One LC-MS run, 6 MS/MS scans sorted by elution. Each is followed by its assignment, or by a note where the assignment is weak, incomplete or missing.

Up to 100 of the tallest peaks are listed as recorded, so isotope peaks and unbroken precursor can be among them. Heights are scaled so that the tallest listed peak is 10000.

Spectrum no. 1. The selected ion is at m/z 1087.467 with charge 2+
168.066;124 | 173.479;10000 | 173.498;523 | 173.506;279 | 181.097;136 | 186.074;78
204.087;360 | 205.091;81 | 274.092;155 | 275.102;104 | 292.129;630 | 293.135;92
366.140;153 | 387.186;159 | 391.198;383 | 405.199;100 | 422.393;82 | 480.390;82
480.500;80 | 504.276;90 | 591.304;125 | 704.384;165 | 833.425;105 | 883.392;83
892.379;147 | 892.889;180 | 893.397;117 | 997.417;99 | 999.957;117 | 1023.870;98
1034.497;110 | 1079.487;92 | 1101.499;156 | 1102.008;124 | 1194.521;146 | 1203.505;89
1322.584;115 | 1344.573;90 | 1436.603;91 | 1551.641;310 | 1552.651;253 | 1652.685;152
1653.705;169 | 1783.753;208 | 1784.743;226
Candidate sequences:
1. YQVMTN(deam)GGQC(cm)EAELSVEEK - high, 95%
Calculated monoisotopic mass: 2172.9191 Da; Intensity explained: 21%; Bond coverage: 12 of 18
Ion assignments: y3 at 405.199, y4 at 504.276, y5 at 591.304, y6 at 704.384, y7 at 833.425, y10 at 1194.521, y11 at 1322.584, y13 at 1436.603, y14 at 1551.641, y15 at 1652.685, y16 at 1783.753, y16^2 at 892.379, b2 at 292.129, b3 at 391.198, y3-H2O at 387.186, y18-NH3^2 at 997.417, b2-NH3 at 275.102, b2 13C at 293.135, y14 13C at 1552.651, y16 13C at 1784.743

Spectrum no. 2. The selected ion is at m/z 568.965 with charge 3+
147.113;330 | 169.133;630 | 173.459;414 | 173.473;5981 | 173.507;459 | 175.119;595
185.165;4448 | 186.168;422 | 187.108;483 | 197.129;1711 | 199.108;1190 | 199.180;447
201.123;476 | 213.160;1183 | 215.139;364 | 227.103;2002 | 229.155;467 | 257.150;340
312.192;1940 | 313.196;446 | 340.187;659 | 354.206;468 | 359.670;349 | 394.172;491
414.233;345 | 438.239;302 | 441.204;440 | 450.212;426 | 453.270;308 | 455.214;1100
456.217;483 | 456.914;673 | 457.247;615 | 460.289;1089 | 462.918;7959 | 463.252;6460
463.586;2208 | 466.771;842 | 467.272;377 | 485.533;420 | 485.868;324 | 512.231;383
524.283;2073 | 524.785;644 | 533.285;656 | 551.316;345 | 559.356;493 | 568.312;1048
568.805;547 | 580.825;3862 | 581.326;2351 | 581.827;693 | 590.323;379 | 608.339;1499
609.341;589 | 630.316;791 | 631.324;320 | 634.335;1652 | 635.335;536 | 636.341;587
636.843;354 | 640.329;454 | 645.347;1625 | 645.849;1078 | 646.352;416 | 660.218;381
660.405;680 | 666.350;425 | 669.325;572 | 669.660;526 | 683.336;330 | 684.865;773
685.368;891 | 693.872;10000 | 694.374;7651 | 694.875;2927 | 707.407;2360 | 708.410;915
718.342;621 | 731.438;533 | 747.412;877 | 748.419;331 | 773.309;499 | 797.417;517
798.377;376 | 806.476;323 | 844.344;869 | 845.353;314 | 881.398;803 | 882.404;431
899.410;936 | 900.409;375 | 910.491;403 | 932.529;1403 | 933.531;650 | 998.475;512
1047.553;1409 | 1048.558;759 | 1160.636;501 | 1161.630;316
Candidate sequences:
1. N(deam)KDPLNDTVVGLYQK - high, 90%
2. NKDPLN(deam)DTVVGLYQK - very low, 10%
Positional isomers that this scan does not fully resolve.
Calculated monoisotopic mass: 1703.8730 Da; Intensity explained: 13%; Bond coverage: 8 of 14
Ion assignments (best match): y1 at 147.113, y3 at 438.239, y4 at 551.316, y5 at 608.339, y6 at 707.407, y6^2 at 354.206, y7 at 806.476, b6 at 683.336, b7 at 798.377, b8 at 899.410, b8^2 at 450.212, b9 at 998.475, b12^2 at 634.335, b2-NH3 at 227.103, b8-H2O at 881.398, b8-H2O^2 at 441.204, y5 13C at 609.341, y6 13C at 708.410, b8-H2O 13C at 882.404, b8 13C at 900.409

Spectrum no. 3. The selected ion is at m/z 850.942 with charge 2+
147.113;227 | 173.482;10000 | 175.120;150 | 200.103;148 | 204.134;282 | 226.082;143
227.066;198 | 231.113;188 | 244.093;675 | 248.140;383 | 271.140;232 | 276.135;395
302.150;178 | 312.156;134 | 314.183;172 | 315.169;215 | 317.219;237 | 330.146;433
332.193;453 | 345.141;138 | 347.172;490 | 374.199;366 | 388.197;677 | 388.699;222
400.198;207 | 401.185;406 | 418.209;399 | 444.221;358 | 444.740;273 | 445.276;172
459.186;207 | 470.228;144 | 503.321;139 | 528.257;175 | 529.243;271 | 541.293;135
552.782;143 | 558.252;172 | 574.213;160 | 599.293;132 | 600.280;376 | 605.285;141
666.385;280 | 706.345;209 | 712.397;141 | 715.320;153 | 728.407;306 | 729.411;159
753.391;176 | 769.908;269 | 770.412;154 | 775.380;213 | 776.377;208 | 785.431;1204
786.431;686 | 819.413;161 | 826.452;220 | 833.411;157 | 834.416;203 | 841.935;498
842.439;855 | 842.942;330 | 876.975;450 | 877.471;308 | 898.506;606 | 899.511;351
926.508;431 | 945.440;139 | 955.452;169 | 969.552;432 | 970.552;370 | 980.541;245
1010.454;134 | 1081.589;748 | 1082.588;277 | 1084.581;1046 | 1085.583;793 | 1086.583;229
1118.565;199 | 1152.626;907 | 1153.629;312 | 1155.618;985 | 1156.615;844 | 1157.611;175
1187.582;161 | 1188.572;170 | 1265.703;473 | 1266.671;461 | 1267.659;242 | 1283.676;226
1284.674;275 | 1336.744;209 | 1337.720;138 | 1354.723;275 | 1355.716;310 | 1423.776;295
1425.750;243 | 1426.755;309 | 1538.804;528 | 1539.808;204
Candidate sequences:
1. QFAAQAN(deam)AIGPWIQGK - very high, 99%
Calculated monoisotopic mass: 1699.8682 Da; Intensity explained: 38%; Bond coverage: 12 of 15
Ion assignments: y1 at 147.113, y2 at 204.134, y3 at 332.193, y4 at 445.276, y6 at 728.407, y7 at 785.431, y9 at 969.552, y10 at 1084.581, y11 at 1155.618, y12 at 1283.676, y13 at 1354.723, y14 at 1425.750, b2 at 276.135, b3 at 347.172, b4 at 418.209, y3-H2O at 314.183, y3-NH3 at 315.169, b3-NH3 at 330.146, b4-H2O at 400.198, b4-NH3 at 401.185, b5-H2O at 528.257, b5-NH3 at 529.243, b6-H2O at 599.293, b6-NH3 at 600.280, a2 at 248.140, p-H2O^2 at 841.935, int(AAQ) at 271.140, y6 13C at 729.411, y7 13C at 786.431, p-H2O^2 13C at 842.439, p-H2O^2 13C2 at 842.942, y9 13C at 970.552, y10 13C at 1085.583, y10 13C2 at 1086.583, y11 13C at 1156.615, y11 13C2 at 1157.611, y12 13C at 1284.674, y13 13C at 1355.716, y14 13C at 1426.755

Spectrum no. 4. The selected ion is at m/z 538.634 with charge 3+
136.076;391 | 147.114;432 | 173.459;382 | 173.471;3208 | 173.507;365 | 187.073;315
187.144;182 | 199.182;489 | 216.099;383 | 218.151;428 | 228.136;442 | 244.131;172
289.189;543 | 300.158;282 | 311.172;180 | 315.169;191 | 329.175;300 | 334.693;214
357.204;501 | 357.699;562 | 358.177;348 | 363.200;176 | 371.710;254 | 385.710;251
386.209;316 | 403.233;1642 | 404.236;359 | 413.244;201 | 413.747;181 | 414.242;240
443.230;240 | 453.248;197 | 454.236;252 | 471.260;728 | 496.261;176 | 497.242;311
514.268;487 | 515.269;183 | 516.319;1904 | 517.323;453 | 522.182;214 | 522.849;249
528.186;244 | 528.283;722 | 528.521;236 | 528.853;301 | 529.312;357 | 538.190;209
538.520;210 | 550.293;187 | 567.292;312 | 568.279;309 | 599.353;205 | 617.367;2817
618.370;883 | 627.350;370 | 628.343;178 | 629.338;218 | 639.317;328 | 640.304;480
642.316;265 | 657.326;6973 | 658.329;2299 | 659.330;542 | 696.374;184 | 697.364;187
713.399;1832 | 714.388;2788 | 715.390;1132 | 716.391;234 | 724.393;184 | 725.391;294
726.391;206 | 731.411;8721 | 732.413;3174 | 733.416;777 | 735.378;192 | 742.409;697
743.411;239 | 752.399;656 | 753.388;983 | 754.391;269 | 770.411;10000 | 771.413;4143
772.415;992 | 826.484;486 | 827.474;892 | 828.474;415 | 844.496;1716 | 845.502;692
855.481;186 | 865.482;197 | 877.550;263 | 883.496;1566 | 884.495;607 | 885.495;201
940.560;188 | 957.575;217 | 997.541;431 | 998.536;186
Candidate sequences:
1. KN(deam)NLGELINTLNAAK - high, 85%
2. KNN(deam)LGELINTLNAAK - very low, 15%
Positional isomers that this scan does not fully resolve.
Calculated monoisotopic mass: 1612.8784 Da; Intensity explained: 84%; Bond coverage: 13 of 14
Ion assignments (best match): y1 at 147.114, y2 at 218.151, y3 at 289.189, y4 at 403.233, y5 at 516.319, y6 at 617.367, y7 at 731.411, y8 at 844.496, y9 at 957.575, b2 at 244.131, b3 at 358.177, b4 at 471.260, b5 at 528.283, b6 at 657.326, b7 at 770.411, b7^2 at 385.710, b8 at 883.496, b9 at 997.541, y4-NH3 at 386.209, y6-H2O at 599.353, y7-H2O at 713.399, y7-NH3 at 714.388, y7-H2O^2 at 357.204, y7-NH3^2 at 357.699, y8-H2O at 826.484, y8-NH3 at 827.474, y8-NH3^2 at 414.242, y9-NH3 at 940.560, b4-H2O at 453.248, b4-NH3 at 454.236, b6-H2O at 639.317, b6-NH3 at 640.304, b7-H2O at 752.399, b7-NH3 at 753.388, b8-H2O at 865.482, b14-H2O^2 at 725.391, int(GE) at 187.073, int(NT) at 216.099, int(NL) at 228.136, int(LGE) at 300.158, int(LGEL) at 413.244, int(NTLN) at 443.230, y4 13C at 404.236, y5 13C at 517.323, y6 13C at 618.370, b6 13C at 658.329, b6 13C2 at 659.330, y7-NH3 13C at 715.390, y7-NH3 13C2 at 716.391, y7 13C at 732.413, y7 13C2 at 733.416, b7-NH3 13C at 754.391, b7 13C at 771.413, b7 13C2 at 772.415, y8-NH3 13C at 828.474, y8 13C at 845.502, b8 13C at 884.495, b8 13C2 at 885.495, b9 13C at 998.536

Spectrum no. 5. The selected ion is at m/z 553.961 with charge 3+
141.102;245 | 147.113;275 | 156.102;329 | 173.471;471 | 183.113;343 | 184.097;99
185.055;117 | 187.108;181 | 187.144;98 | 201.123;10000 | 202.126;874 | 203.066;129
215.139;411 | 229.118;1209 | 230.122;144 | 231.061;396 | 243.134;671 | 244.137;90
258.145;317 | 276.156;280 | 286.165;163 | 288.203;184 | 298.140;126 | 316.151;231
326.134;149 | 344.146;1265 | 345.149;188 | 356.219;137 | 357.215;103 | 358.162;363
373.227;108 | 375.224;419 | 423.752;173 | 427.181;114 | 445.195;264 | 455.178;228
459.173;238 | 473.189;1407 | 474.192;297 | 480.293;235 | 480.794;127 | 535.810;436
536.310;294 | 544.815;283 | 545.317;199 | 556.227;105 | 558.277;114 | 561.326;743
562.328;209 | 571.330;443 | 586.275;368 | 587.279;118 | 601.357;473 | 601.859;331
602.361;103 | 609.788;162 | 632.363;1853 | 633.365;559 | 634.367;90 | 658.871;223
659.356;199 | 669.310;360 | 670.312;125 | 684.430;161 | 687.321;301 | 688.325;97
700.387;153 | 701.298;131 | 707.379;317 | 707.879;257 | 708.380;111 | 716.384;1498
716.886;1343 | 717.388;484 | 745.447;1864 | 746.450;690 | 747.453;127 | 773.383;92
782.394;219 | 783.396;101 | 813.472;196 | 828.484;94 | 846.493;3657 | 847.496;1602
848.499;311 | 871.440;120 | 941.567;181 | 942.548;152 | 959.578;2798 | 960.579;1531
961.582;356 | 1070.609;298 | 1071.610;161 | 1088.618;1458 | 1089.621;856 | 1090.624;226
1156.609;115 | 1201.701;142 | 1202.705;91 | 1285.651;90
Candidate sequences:
1. DIDDLELTLAK(cm)VEK - moderate, 75%
2. other - very low, 25%
Ion assignments: y1 at 147.113, y2 at 276.156, y3 at 375.224, y4 at 561.326, y5 at 632.363, y6 at 745.447, y6^2 at 373.227, y7 at 846.493, y7^2 at 423.752, y8 at 959.578, y8^2 at 480.293, y9 at 1088.618, y9^2 at 544.815, y10 at 1201.701, y10^2 at 601.357, y11^2 at 658.871, y12^2 at 716.384, b2 at 229.118, b3 at 344.146, b4 at 459.173, b6 at 701.298, b11 at 1285.651, y2-H2O at 258.145, y3-H2O at 357.215, y7-H2O at 828.484, y8-H2O at 941.567, y8-NH3 at 942.548, y9-H2O at 1070.609, y9-H2O^2 at 535.810, y12-H2O^2 at 707.379, b3-H2O at 326.134, a2 at 201.123, a3 at 316.151, int(LT-CO) at 187.144, int(DD-CO) at 203.066, int(LT) at 215.139, int(DD) at 231.061, int(LE) at 243.134, int(LEL) at 356.219, int(DLE) at 358.162, int(DDLE) at 473.189, a2 13C at 202.126, b2 13C at 230.122, int(LE) 13C at 244.137, b3 13C at 345.149, int(DDLE) 13C at 474.192, y8^2 13C at 480.794, y9-H2O^2 13C at 536.310, y9^2 13C at 545.317, y4 13C at 562.328, y10^2 13C at 601.859, y10^2 13C2 at 602.361, y5 13C at 633.365, y5 13C2 at 634.367, y12-H2O^2 13C at 707.879, y12-H2O^2 13C2 at 708.380, y12^2 13C at 716.886, y12^2 13C2 at 717.388, y6 13C at 746.450, y6 13C2 at 747.453, y7 13C at 847.496, y7 13C2 at 848.499, y8 13C at 960.579, y8 13C2 at 961.582, y9-H2O 13C at 1071.610, y9 13C at 1089.621, y9 13C2 at 1090.624, y10 13C at 1202.705

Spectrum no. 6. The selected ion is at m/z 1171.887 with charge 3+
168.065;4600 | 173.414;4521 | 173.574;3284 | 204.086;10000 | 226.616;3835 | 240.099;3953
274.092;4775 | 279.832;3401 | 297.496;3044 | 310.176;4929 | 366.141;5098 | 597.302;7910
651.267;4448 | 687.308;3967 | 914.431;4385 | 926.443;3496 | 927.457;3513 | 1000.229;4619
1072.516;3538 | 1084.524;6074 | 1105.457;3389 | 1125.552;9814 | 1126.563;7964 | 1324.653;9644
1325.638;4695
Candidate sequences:
1. EQPSSSAVQAVTGASATLNC(cm)EVAQAQTEVTWYK as its M+1 isotope - low, 60%
2. other - low, 40%
Ion assignments: y2 at 310.176, y4 at 597.302, y9 at 1125.552, y11 at 1324.653, b11 at 1084.524, b2-H2O at 240.099, y9 13C at 1126.563

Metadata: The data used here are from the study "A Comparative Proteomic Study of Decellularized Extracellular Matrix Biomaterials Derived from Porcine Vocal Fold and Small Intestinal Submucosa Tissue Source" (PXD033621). The sample was obtained from Sus scrofa. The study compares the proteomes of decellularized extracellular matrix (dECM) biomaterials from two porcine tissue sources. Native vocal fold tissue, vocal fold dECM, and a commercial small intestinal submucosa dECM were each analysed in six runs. Sample conditions: material: vocal fold; treatment: native (not decellularized). Peptides were produced with trypsin as the protease. MS instrument: Orbitrap Fusion.